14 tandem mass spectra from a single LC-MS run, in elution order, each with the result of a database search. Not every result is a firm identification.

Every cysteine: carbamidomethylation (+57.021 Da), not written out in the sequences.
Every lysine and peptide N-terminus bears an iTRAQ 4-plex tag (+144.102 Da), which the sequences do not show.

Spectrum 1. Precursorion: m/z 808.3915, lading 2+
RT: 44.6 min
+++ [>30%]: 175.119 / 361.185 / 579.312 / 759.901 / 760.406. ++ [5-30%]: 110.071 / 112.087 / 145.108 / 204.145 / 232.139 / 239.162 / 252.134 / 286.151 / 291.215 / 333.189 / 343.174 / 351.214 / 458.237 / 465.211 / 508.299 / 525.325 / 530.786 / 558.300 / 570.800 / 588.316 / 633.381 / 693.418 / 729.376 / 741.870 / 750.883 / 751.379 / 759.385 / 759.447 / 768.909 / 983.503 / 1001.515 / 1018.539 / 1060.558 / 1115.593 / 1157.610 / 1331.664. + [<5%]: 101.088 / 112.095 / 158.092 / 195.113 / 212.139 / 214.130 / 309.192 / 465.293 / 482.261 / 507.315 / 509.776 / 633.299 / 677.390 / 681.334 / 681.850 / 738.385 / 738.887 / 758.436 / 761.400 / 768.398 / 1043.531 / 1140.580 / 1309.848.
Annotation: [(175.119, "y1 +R"), (525.325, "y4 +PPR"), (693.418, "y6 +PA"), (232.139, "b1 +S"), (361.185, "b2 +E"), (458.237, "b3 +P"), (158.092, "y1-NH3"), (507.315, "y4-H2O"), (508.299, "y4-NH3"), (482.261, "y10-H3PO4++"), (1060.558, "y11-H3PO4"), (530.786, "y11-H3PO4++"), (1157.610, "y12-H3PO4"), (579.312, "y12-H3PO4++"), (343.174, "b2-H2O"), (681.334, "b6-H2O"), (204.145, "a1"), (333.189, "a2"), (195.113, "internal-PP"), (252.134, "internal-PPG"), (351.214, "internal-PPR"), (112.087, "immonium R-NH3"), (145.108, "tag ion")]
Interpretation: SEPPGSGS[Phospho]PAPPRR
ID confidence: moderate, 80%
Other contenders: SEPPGS[Phospho]GSPAPPRR (very low, 15%)
Localization is not certain.

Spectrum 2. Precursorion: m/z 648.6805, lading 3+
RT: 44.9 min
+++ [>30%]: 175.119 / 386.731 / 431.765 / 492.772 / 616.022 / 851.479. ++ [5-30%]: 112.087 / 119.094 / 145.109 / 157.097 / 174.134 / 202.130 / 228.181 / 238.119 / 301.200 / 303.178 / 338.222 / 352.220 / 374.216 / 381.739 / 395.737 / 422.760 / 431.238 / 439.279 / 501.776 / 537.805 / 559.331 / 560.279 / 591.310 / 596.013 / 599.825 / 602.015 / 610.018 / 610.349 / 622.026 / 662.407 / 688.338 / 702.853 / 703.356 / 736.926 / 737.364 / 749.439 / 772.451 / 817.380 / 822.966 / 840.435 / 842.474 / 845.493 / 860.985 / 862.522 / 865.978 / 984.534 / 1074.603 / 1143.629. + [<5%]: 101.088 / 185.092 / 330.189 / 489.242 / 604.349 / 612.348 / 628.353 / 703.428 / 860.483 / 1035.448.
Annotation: [(175.119, "y1 +R"), (662.407, "y4 +SQK"), (749.439, "y5 +S"), (862.522, "y6 +L"), (431.765, "y6++"), (1074.603, "y8 +PD"), (537.805, "y8++"), (202.130, "b1 +G"), (303.178, "b2 +T"), (374.216, "b3 +A"), (431.238, "b4 +G"), (703.428, "b5 +K"), (352.220, "b5++"), (845.493, "y6-NH3"), (422.760, "y6-H2O++"), (1143.629, "y9-H3PO4"), (736.926, "y11-H3PO4++"), (822.966, "y13-H3PO4++"), (772.451, "b6-H3PO4"), (386.731, "b6-H3PO4++"), (984.534, "b8-H3PO4"), (492.772, "b8-H3PO4++"), (174.134, "a1"), (616.022, "precursor-H3PO4+++"), (112.087, "immonium R-NH3"), (145.109, "tag ion")]
Interpretation: GTAGKS[Phospho]PDLSSQKR
ID confidence: very high, 99%
Other contenders: none in contention

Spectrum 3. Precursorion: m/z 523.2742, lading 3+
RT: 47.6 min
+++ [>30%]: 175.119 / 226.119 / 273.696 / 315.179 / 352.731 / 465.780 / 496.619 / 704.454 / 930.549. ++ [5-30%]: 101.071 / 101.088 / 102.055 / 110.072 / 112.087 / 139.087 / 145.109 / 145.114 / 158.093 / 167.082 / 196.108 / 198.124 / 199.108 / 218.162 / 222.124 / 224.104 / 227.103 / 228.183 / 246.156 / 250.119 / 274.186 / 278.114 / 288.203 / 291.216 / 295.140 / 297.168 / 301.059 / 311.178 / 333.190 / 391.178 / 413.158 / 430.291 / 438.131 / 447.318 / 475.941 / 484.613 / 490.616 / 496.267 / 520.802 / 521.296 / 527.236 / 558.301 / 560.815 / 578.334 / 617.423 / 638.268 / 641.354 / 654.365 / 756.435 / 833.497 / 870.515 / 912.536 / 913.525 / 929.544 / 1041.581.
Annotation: [(175.119, "y1 +R"), (447.318, "y2 +K"), (617.423, "y4 +GI"), (704.454, "y5 +S"), (352.731, "y5++"), (833.497, "y6 +E"), (930.549, "y7 +P"), (465.780, "y7++"), (578.334, "y9++ +PQ"), (246.156, "b1 +T"), (413.158, "b2 +S[Phospho]"), (638.268, "b4 +PQ"), (158.093, "y1-NH3"), (430.291, "y2-NH3"), (912.536, "y7-H2O"), (913.525, "y7-NH3"), (1041.581, "y8-NH3"), (520.802, "y8-H2O++"), (521.296, "y8-NH3++"), (315.179, "b2-H3PO4"), (218.162, "a1"), (490.616, "precursor-H3PO4+++"), (198.124, "internal-PQ-CO"), (199.108, "internal-PE-CO"), (226.119, "internal-PQ"), (227.103, "internal-PE"), (756.435, "internal-PESGIK"), (101.071, "immonium Q"), (102.055, "immonium E"), (112.087, "immonium R-NH3"), (145.109, "tag ion")]
Interpretation: TS[Phospho]PQPESGIKR
ID confidence: high, 95%
Other contenders: none in contention

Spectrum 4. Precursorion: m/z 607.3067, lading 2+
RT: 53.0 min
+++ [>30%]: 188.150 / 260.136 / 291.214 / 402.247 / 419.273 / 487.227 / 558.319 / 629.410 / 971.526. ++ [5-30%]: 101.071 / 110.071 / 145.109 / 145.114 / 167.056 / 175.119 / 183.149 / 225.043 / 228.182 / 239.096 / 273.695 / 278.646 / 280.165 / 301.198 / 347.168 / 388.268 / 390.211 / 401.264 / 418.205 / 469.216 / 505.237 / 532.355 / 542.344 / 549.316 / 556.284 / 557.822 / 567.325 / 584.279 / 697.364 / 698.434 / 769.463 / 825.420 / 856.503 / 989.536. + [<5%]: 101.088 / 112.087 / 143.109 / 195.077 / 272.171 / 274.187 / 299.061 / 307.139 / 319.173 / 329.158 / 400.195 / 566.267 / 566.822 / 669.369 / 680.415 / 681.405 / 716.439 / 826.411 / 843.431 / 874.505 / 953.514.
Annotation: [(291.214, "y1 +K"), (419.273, "y2 +Q"), (532.355, "y3 +I"), (629.410, "y4 +P"), (260.136, "b1 +D"), (347.168, "b2 +S"), (418.205, "b3 +A"), (274.187, "y1-NH3"), (401.264, "y2-H2O"), (402.247, "y2-NH3"), (698.434, "y5-H3PO4"), (769.463, "y6-H3PO4"), (856.503, "y7-H3PO4"), (329.158, "b2-H2O"), (400.195, "b3-H2O"), (487.227, "b4-H3PO4"), (584.279, "b5-H3PO4"), (697.364, "b6-H3PO4"), (825.420, "b7-H3PO4"), (319.173, "a2"), (390.211, "a3"), (558.319, "precursor-H3PO4++"), (101.071, "immonium Q"), (145.109, "tag ion")]
Interpretation: DSAS[Phospho]PIQK
ID confidence: very high, 99%
Other contenders: none in contention

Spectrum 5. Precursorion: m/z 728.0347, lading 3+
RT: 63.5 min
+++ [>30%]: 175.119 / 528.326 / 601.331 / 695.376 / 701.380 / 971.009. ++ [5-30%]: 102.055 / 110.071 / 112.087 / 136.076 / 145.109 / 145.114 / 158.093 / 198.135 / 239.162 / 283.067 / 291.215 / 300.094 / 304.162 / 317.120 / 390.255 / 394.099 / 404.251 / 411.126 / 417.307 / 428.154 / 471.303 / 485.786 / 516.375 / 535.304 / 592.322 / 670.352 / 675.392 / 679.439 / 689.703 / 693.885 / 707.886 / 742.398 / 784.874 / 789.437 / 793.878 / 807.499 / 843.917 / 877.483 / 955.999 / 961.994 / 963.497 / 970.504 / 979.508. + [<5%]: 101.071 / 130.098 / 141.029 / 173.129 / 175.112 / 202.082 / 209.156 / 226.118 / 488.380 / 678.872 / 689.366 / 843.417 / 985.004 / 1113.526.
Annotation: [(175.119, "y1 +R"), (304.162, "y2 +E"), (601.331, "y5 +PSL"), (417.307, "b1 +K"), (209.156, "b1++"), (516.375, "b2 +V"), (679.439, "b3 +Y"), (807.499, "b4 +Q"), (404.251, "b4++"), (485.786, "b5++ +Y"), (707.886, "b9++"), (158.093, "y1-NH3"), (670.352, "y6-H3PO4"), (784.874, "y13-H3PO4++"), (742.398, "b10-H3PO4++"), (488.380, "a2"), (695.376, "precursor-H3PO4+++"), (202.082, "internal-SN"), (101.071, "immonium Q"), (102.055, "immonium E"), (112.087, "immonium R-NH3"), (136.076, "immonium Y"), (145.109, "tag ion")]
Interpretation: KVYQYSNSRS[Phospho]PSLER
ID confidence: very high, 99%
Other contenders: none in contention

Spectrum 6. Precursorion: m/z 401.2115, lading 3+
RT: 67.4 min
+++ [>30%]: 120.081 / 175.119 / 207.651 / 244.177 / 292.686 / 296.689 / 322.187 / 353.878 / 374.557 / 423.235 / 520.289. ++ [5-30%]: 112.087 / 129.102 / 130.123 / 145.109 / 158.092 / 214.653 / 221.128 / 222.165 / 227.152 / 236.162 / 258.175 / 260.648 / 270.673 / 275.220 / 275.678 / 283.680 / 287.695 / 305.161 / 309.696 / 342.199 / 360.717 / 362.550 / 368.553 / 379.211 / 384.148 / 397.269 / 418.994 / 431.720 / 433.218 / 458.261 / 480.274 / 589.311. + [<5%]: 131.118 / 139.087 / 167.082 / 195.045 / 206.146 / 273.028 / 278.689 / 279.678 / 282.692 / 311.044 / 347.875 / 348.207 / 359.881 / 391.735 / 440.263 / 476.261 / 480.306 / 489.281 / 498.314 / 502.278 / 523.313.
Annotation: [(175.119, "y1 +R"), (322.187, "y2 +F"), (423.235, "y3 +T"), (520.289, "y4 +P"), (260.648, "y4++"), (207.651, "b2++ +IR"), (258.175, "b3++ +T"), (158.092, "y1-NH3"), (305.161, "y2-NH3"), (502.278, "y4-H2O"), (589.311, "y5-H3PO4"), (397.269, "b2-NH3"), (498.314, "b3-NH3"), (292.686, "b4-H3PO4++"), (391.735, "b6-H3PO4++"), (431.720, "b6-H2O++"), (368.553, "precursor-H3PO4+++"), (112.087, "immonium R-NH3"), (120.081, "immonium F"), (145.109, "tag ion")]
Interpretation: IRTS[Phospho]PTFR
ID confidence: very high, 98%
Other contenders: none in contention

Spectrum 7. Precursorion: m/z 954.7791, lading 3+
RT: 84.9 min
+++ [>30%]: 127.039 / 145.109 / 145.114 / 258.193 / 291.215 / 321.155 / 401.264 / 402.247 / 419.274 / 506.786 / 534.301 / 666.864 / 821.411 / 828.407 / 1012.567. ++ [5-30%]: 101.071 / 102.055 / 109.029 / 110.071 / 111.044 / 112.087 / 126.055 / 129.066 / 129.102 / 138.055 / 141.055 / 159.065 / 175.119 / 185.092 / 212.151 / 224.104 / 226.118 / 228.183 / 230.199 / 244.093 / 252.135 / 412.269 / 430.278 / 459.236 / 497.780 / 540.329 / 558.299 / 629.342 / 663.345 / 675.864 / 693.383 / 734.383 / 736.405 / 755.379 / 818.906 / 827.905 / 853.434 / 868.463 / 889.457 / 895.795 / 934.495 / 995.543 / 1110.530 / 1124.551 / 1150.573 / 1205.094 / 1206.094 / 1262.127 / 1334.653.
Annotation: [(291.215, "y1 +K"), (419.274, "y2 +Q"), (534.301, "y3 +D"), (663.345, "y4 +E"), (734.383, "y5 +A"), (821.411, "y6 +S"), (934.495, "y7 +L"), (1150.573, "y9 +SE"), (1334.653, "y11 +PS"), (258.193, "b1 +I"), (430.278, "b3 +AT"), (401.264, "y2-H2O"), (402.247, "y2-NH3"), (459.236, "y7-NH3++"), (827.905, "y15-H3PO4++"), (412.269, "b3-H2O"), (540.329, "b4-H2O"), (1012.567, "b8-H3PO4"), (506.786, "b8-H3PO4++"), (230.199, "a1"), (185.092, "internal-PS"), (244.093, "internal-DQ"), (252.135, "internal-PPG"), (101.071, "immonium Q"), (102.055, "immonium E"), (112.087, "immonium R-NH3"), (145.109, "tag ion"), (828.407, "y15-H3PO4++ iso1")]
Interpretation: IATQSQRT[Phospho]PPGS[Phospho]PSSELSAEDQK
ID confidence: low, 45%
Other contenders: IATQS[Phospho]QRTPPGS[Phospho]PSSELSAEDQK (very low, 35%); IATQSQRT[Phospho]PPGSPS[Phospho]SELSAEDQK (very low, 10%); IATQS[Phospho]QRTPPGSPS[Phospho]SELSAEDQK (very low, 5%)
Localization is not certain.

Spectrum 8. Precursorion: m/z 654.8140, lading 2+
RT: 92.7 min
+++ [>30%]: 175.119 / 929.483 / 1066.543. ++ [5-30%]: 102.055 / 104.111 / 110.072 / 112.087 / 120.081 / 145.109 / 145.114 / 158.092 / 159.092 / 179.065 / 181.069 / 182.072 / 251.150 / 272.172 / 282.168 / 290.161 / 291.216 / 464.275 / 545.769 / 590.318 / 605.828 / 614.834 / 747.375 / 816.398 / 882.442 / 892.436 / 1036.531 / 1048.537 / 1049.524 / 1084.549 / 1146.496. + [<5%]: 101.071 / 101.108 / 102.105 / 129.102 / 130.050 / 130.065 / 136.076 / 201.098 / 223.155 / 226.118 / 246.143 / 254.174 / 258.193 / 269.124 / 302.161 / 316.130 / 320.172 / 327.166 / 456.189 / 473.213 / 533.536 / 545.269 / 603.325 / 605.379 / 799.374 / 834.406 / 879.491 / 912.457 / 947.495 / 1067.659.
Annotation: [(175.119, "y1 +R"), (603.325, "y4 +LWE"), (747.375, "y6 +GS"), (282.168, "b1 +H"), (158.092, "y1-NH3"), (473.213, "y3-NH3"), (816.398, "y7-H3PO4"), (929.483, "y8-H3PO4"), (464.275, "b3-H3PO4"), (1036.531, "b8-H3PO4"), (254.174, "a1"), (605.828, "precursor-H3PO4++"), (102.055, "immonium E"), (110.072, "immonium H"), (112.087, "immonium R-NH3"), (159.092, "immonium W"), (145.109, "tag ion")]
Interpretation: HLS[Phospho]GSLWER
ID confidence: very high, 98%
Other contenders: none in contention

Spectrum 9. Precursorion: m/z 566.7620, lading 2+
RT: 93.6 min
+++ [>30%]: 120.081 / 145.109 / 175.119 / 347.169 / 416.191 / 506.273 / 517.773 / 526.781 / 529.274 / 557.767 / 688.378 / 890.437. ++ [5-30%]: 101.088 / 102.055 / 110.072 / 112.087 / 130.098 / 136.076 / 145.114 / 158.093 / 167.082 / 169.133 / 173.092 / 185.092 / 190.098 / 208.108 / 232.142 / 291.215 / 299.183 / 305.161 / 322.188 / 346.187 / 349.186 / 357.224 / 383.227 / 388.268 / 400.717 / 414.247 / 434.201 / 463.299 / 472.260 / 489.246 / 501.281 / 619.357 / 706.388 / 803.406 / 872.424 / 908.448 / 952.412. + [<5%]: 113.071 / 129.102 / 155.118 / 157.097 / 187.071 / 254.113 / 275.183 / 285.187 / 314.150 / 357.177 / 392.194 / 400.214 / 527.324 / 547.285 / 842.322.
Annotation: [(175.119, "y1 +R"), (322.188, "y2 +F"), (506.273, "y4 +PS"), (619.357, "y5 +L"), (232.142, "b1 +S"), (347.169, "b2 +D"), (158.093, "y1-NH3"), (305.161, "y2-NH3"), (392.194, "y3-NH3"), (489.246, "y4-NH3"), (688.378, "y6-H3PO4"), (803.406, "y7-H3PO4"), (416.191, "b3-H3PO4"), (529.274, "b4-H3PO4"), (517.773, "precursor-H3PO4++"), (157.097, "internal-PS-CO"), (167.082, "internal-PS-H2O"), (185.092, "internal-PS"), (112.087, "immonium R-NH3"), (120.081, "immonium F"), (145.109, "tag ion")]
Interpretation: SDS[Phospho]LPSFR
ID confidence: very high, 99%
Other contenders: none in contention

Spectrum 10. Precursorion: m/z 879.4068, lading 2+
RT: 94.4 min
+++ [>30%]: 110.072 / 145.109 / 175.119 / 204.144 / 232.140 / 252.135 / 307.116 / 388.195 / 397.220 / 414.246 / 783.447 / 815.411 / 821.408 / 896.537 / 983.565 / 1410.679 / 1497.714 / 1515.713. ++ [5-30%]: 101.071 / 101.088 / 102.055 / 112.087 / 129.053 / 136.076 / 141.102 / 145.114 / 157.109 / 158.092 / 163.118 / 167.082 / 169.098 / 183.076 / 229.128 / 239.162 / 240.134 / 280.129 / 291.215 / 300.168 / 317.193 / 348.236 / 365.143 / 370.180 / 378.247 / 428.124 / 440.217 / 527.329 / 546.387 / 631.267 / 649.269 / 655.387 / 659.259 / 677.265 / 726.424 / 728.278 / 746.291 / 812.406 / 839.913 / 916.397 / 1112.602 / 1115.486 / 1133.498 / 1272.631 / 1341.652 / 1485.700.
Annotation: [(175.119, "y1 +R"), (317.193, "y3 +AA"), (414.246, "y4 +P"), (527.329, "y5 +L"), (655.387, "y6 +Q"), (726.424, "y7 +A"), (783.447, "y8 +G"), (896.537, "y9 +L"), (983.565, "y10 +S"), (1112.602, "y11 +E"), (1272.631, "y12 +C"), (232.140, "b1 +S"), (157.109, "y1-H2O"), (158.092, "y1-NH3"), (229.128, "y2-NH3"), (300.168, "y3-NH3"), (397.220, "y4-NH3"), (1341.652, "y13-H3PO4"), (388.195, "b3-H3PO4"), (677.265, "b5-H3PO4"), (1133.498, "b10-H3PO4"), (1485.700, "b14-H3PO4"), (204.144, "a1"), (141.102, "internal-PA-CO"), (169.098, "internal-PA"), (240.134, "internal-PAA"), (101.071, "immonium Q"), (102.055, "immonium E"), (112.087, "immonium R-NH3"), (145.109, "tag ion")]
Interpretation: SSS[Phospho]CESLGAQLPAAR
ID confidence: high, 90%
Other contenders: SS[Phospho]SCESLGAQLPAAR (very low, 5%)
Localization is not certain.

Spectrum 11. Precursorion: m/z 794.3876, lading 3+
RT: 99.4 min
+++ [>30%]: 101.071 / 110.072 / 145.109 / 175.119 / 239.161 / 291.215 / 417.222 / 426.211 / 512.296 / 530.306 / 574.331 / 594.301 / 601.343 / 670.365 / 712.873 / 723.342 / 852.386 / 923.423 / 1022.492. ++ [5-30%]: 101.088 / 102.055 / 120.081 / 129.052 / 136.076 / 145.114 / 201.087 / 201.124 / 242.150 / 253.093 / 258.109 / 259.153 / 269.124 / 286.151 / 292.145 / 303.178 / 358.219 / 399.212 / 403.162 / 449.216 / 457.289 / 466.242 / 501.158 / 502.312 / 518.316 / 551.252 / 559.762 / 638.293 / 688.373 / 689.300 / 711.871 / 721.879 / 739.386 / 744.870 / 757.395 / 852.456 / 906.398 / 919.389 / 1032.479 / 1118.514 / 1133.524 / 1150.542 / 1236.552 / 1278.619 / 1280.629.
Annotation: [(175.119, "y1 +R"), (303.178, "y2 +Q"), (466.242, "y3 +Y"), (594.301, "y4 +Q"), (723.342, "y5 +E"), (852.386, "y6 +E"), (923.423, "y7 +A"), (1022.492, "y8 +V"), (1150.542, "y9 +Q"), (259.153, "b1 +N"), (417.222, "b3 +AS"), (530.306, "b4 +L"), (601.343, "b5 +A"), (688.373, "b6 +S"), (1118.514, "b10"), (286.151, "y2-NH3"), (449.216, "y3-NH3"), (906.398, "y7-NH3"), (1133.524, "y9-NH3"), (399.212, "b3-H2O"), (512.296, "b4-H2O"), (670.365, "b6-H2O"), (757.395, "b7-H2O"), (502.312, "a4"), (201.087, "internal-AE"), (201.124, "internal-SL"), (242.150, "internal-LQ"), (258.109, "internal-EQ"), (101.071, "immonium Q"), (102.055, "immonium E"), (136.076, "immonium Y"), (145.109, "tag ion")]
Interpretation: NASLASSNNDLQVAEEQYQR
ID confidence: very high, 99%
Other contenders: none in contention

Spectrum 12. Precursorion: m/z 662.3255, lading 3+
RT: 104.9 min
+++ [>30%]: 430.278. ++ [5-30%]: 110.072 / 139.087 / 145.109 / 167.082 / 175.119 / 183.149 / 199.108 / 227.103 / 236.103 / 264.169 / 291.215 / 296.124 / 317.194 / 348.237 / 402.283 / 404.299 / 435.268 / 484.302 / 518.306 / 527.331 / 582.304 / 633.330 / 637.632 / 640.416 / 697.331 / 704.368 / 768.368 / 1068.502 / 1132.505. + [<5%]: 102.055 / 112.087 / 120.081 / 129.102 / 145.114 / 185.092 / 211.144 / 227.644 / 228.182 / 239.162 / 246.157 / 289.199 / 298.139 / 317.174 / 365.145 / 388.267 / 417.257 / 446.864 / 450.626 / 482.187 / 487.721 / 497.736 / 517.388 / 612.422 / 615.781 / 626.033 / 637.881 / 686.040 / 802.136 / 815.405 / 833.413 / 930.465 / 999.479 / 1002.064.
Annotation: [(291.215, "y1 +K"), (348.237, "y2 +G"), (435.268, "y3 +S"), (582.304, "y4 +M[Oxidation]"), (697.331, "y5 +D"), (768.368, "y6 +A"), (497.736, "y8++ +PE"), (246.157, "b1 +T"), (317.194, "b2 +A"), (430.278, "b3 +I"), (527.331, "b4 +P"), (640.416, "b5 +L"), (417.257, "y3-H2O"), (518.306, "y4-CH4SO"), (633.330, "y5-CH4SO"), (704.368, "y6-CH4SO"), (833.413, "y7-CH4SO"), (930.465, "y8-CH4SO"), (289.199, "a2"), (402.283, "a3"), (612.422, "a5"), (167.082, "internal-PS-H2O"), (183.149, "internal-IP-CO"), (185.092, "internal-PS"), (199.108, "internal-PE-CO"), (211.144, "internal-IP"), (227.103, "internal-PE"), (298.139, "internal-PEA"), (102.055, "immonium E"), (145.109, "tag ion")]
Interpretation: TAIPLPSS[Phospho]PEADM[Oxidation]SGK
ID confidence: moderate, 80%
Other contenders: TAIPLPS[Phospho]SPEADM[Oxidation]SGK (very low, 15%)
Localization is not certain.

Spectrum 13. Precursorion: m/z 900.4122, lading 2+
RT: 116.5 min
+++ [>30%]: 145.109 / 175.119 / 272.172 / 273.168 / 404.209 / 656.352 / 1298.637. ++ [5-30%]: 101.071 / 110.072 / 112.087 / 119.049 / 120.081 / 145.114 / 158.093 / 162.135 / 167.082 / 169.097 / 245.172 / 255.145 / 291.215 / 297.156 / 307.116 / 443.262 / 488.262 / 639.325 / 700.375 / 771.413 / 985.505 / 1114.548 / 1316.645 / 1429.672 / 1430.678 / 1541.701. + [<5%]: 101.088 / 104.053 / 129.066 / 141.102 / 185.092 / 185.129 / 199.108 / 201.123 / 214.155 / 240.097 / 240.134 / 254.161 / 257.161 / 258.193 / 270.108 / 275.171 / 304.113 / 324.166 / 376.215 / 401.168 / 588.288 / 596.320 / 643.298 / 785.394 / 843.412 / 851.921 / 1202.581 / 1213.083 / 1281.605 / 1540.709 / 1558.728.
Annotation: [(175.119, "y1 +R"), (272.172, "y2 +P"), (273.168, "b1 +Q"), (404.209, "b2 +M"), (588.288, "b4 +PS"), (158.093, "y1-NH3"), (254.161, "y2-H2O"), (255.145, "y2-NH3"), (488.262, "y4-H3PO4"), (656.352, "y6-H3PO4"), (785.394, "y7-H3PO4"), (985.505, "y9-H3PO4"), (1114.548, "y10-H3PO4"), (1298.637, "y12-H3PO4"), (1429.672, "y13-H3PO4"), (1430.678, "b12-H3PO4"), (245.172, "a1"), (376.215, "a2"), (141.102, "internal-PA-CO"), (167.082, "internal-PS-H2O"), (169.097, "internal-PA"), (185.092, "internal-PS"), (201.123, "internal-SL"), (304.113, "internal-SES"), (401.168, "internal-PSES"), (643.298, "internal-PSESLE"), (101.071, "immonium Q"), (104.053, "immonium M"), (112.087, "immonium R-NH3"), (120.081, "immonium F"), (145.109, "tag ion")]
Interpretation: QMPSESLEPAFS[Phospho]PR
ID confidence: very high, 99%
Other contenders: none in contention

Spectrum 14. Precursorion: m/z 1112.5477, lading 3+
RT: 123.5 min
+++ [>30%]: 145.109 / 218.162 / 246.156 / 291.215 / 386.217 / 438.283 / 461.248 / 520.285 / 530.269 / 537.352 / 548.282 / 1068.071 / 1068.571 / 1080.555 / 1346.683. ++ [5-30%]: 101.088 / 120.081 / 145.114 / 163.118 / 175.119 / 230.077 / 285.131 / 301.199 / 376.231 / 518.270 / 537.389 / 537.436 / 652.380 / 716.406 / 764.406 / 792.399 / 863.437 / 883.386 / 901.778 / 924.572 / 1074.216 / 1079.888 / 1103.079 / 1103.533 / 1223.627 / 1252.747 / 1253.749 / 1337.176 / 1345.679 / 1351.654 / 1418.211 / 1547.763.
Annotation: [(291.215, "y1 +K"), (438.283, "y2 +F"), (537.352, "y3 +V"), (652.380, "y4 +D"), (924.572, "y5 +K"), (1252.747, "y9"), (1068.071, "y17++"), (246.156, "b1 +T"), (461.248, "b4 +GTG"), (548.282, "b5 +S"), (792.399, "b7 +PF"), (863.437, "b8 +A"), (1223.627, "y21-H3PO4++"), (1345.679, "y23-H3PO4++"), (386.217, "b3-H2O"), (530.269, "b5-H2O"), (1103.533, "b11-H3PO4"), (218.162, "a1"), (376.231, "a3"), (520.285, "a5"), (764.406, "a7"), (1079.888, "precursor-H3PO4+++"), (120.081, "immonium F"), (145.109, "tag ion"), (1068.571, "y17++ iso1")]
Interpretation: TGTGSPFAGNS[Phospho]PAREGEQDAGSLKDVFK
ID confidence: high, 90%
Other contenders: none in contention

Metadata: In terms of species, the sample is from Mus musculus. Recorded for this sample: material: primary astrocytes; extract: singly phosphorylated peptides; fraction: 2. Proteins were digested with trypsin. Tandem mass spectra were obtained on Q Exactive.